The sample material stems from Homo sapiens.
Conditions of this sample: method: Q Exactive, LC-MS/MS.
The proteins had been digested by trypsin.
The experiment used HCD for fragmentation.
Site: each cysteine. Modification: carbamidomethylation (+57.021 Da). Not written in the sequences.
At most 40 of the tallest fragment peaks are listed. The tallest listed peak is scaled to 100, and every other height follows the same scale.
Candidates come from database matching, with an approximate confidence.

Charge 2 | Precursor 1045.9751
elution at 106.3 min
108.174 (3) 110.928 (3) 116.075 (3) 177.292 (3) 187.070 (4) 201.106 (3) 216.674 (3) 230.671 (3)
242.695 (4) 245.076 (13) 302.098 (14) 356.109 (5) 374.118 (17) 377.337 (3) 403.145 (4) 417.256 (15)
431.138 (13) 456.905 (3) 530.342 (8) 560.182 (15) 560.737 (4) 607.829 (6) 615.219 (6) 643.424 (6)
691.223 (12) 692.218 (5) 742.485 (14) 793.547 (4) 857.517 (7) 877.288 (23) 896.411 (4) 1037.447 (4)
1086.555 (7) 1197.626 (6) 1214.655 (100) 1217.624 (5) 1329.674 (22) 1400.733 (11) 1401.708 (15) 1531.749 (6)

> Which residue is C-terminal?
K (lysine).

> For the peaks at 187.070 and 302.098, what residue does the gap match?
With a residue mass of 115.027, aspartate (D) matches the gap of 115.028.

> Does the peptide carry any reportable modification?
None.

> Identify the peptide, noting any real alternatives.
#1 GEDEEMADPMEDVIIRNK (99%)

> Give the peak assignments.
b2 187.070; ED internal 245.076; b3 302.098; EDE-H2O internal 356.109; EDE internal 374.118; a4 403.145; y3 417.256; b4 431.138; y4 530.342; b5 560.182; y10++ 607.829; y5 643.424; b6 691.223; y6 742.485; y7 857.517; b8 877.288; precursor-NH3++ 1037.447; y10-NH3 1197.626; y10 1214.655; y11 1329.674; y12 1400.733; y13 1531.749